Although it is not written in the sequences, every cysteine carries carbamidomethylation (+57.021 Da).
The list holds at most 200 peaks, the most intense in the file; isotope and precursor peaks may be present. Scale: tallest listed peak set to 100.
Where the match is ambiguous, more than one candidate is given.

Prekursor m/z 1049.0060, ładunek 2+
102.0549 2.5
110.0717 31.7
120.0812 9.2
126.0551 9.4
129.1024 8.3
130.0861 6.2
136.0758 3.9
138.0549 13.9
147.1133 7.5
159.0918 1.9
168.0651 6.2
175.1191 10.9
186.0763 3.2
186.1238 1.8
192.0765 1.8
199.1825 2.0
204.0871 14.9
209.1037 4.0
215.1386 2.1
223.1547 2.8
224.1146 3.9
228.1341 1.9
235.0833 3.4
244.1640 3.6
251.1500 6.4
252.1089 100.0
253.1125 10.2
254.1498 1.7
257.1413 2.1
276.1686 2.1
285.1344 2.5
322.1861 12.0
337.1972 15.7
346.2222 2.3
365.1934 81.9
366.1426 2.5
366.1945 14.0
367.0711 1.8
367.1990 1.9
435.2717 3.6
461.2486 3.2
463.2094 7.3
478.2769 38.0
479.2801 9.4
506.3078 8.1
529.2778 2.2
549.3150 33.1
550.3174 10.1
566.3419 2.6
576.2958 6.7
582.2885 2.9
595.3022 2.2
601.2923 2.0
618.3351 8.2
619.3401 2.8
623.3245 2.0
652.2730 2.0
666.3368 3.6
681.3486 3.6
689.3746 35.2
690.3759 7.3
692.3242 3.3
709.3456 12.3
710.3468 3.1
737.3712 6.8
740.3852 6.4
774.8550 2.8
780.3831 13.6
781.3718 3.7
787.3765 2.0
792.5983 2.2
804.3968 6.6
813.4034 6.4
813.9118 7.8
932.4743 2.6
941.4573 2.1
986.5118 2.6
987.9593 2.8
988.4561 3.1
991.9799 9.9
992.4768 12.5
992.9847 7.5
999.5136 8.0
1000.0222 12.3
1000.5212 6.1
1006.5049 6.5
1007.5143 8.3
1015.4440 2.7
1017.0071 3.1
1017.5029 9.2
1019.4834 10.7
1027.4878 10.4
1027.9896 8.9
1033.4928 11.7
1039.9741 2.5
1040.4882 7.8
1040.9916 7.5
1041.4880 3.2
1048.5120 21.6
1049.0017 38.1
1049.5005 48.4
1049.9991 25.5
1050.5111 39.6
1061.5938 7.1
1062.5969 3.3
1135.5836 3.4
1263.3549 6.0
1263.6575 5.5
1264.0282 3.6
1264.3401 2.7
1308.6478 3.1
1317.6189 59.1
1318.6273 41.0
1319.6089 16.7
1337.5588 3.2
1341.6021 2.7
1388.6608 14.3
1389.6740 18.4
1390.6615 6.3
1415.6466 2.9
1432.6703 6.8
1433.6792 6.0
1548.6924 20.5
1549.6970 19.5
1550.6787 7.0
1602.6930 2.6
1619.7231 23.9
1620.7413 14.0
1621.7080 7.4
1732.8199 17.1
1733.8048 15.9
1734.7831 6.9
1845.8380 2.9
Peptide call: [Carbamyl]-AHILACAPSNSGADLLCQR - secure
Formula: C85H141N29O29S2
Explained intensity: 63%
Protein: Helicase MOV-10 (MOV10, Q9HCE1)
Position in protein: 548-566
Protein's organism: Homo sapiens
Order not fixed by the main ion series: P8-N10, S11-A13, C17-Q18
Annotation: 110.0717 Imm-H, 175.1191 y1, 223.1547 internal HI-CO, 224.1146 a2, 251.1500 internal HI, 252.1089 b2, 253.1125 b2 M+1, 337.1972 a3, 365.1934 b3, 366.1945 b3 M+1, 367.1990 b3 M+2, 435.2717 internal HILA, 463.2094 y3, 478.2769 b4, 479.2801 b4 M+1, 549.3150 b5, 550.3174 b5 M+1, 576.2958 y4, 681.3486 a6, 689.3746 y5, 690.3759 y5 M+1, 709.3456 b6, 710.3468 b6 M+1, 774.8550 y14++, 780.3831 b7, 787.3765 y6-NH3, 804.3968 y6, 991.9799 y18++, 992.4768 y18++ M+1, 992.9847 y18++ M+2, 1019.4834 y9, 1040.4882 parent-NH3++, 1040.9916 parent-NH3++ M+1, 1041.4880 parent-NH3++ M+2, 1049.0017 parent++, 1049.5005 parent++ M+1, 1049.9991 parent++ M+2, 1317.6189 y12, 1318.6273 y12 M+1, 1388.6608 y13, 1389.6740 y13 M+1, 1548.6924 y14, 1549.6970 y14 M+1, 1602.6930 y15-NH3, 1619.7231 y15, 1732.8199 y16

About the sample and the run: The sample originates from Homo sapiens. The peptides result from digestion with trypsin. Ion dissociation was performed by HCD.